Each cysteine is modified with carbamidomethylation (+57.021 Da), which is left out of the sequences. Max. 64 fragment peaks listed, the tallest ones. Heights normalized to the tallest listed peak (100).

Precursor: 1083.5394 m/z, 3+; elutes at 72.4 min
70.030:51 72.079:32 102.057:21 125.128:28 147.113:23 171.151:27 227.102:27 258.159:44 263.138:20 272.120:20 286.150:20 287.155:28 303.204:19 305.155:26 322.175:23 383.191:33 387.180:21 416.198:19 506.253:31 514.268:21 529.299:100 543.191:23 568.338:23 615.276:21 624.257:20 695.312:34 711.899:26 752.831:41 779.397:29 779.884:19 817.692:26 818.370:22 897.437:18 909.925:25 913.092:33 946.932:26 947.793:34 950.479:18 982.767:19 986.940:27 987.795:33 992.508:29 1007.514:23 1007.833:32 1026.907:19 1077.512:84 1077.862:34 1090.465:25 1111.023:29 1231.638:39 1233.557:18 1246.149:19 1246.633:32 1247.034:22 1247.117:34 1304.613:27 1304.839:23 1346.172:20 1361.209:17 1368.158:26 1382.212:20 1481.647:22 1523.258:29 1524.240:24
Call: VEGNSATVGITDHAQDHLGDVVYVELPEVGK
ID confidence: low, 60%
Neutral mass: 3247.596 Da
Ion assignments: 72.079 (immonium V), 102.057 (immonium E), 147.113 (y1), 303.204 (y3), 529.299 (y5), 1007.514 (y29³⁺), 1077.862 (precursor-NH3³⁺), 1246.149 (y23²⁺), 1346.172 (y25²⁺), 1523.258 (b29²⁺)

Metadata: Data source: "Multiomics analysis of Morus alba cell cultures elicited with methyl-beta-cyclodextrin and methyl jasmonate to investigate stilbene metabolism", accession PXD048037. Material from Morus alba was analysed. Proteins were subjected to digestion with trypsin. Which instrument and fragmentation? 6550 iFunnel Q-TOF LC/MS and CID.